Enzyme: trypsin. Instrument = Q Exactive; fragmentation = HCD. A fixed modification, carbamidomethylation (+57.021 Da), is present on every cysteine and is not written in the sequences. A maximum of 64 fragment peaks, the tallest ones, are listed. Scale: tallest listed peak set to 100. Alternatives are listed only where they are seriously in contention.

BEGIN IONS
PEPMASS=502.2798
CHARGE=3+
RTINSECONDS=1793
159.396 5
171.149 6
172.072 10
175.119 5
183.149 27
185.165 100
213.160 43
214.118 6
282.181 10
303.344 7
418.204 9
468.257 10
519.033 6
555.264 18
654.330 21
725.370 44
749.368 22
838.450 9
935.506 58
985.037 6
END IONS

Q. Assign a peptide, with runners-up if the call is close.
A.
1. LVVNGSPIAVHNER (0.99)

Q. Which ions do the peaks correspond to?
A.
185.17,a2
935.51,y8
725.37,y6
213.16,b2
654.33,y5
555.26,y4
172.07,internal NG
282.18,internal PIA
468.26,y8(2+)
418.20,y3
838.45,y7
214.12,internal VN
175.12,y1

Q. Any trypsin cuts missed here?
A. Missed sites: 0.